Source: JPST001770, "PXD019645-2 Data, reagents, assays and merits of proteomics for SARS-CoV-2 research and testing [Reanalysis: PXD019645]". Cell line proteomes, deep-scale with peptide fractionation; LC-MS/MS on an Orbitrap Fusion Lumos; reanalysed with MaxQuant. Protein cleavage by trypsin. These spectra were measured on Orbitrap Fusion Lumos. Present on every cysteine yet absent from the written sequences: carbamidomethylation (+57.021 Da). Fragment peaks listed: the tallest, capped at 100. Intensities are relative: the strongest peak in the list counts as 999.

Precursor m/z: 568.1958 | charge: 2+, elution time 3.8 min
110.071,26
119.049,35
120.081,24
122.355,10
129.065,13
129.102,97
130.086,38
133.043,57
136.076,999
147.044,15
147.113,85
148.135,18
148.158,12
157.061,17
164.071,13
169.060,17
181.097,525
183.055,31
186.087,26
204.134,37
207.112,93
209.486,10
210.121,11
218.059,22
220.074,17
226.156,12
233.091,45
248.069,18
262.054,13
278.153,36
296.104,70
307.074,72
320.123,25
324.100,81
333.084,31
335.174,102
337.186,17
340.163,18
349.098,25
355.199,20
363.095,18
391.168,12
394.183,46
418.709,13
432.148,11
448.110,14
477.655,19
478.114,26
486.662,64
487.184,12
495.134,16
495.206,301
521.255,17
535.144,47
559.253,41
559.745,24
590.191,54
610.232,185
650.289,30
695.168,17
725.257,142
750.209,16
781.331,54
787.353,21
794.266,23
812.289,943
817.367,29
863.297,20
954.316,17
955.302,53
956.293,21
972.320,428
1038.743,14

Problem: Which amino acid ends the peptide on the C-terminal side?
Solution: It is lysine (K).

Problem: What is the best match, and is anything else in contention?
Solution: {"YCSDDCGMK": "near certain, 99%"}

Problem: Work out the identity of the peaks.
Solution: 129.102 y1-18, 130.086 y1-17, 133.043 imm C(cam), 136.076 imm Y, 147.113 y1, 218.059 internal CG, 220.074 internal CS-28, 248.069 internal CS, 278.153 y2, 296.104 a2, 324.100 b2, 333.084 internal DCG, 335.174 y3, 349.098 internal CGM, 363.095 internal CSD, 448.110 internal DDCG, 477.655 y8-18^2, 486.662 y8^2, 495.206 y4, 610.232 y5, 725.257 y6, 812.289 y7, 954.316 y8-18, 972.320 y8

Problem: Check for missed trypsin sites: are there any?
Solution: None.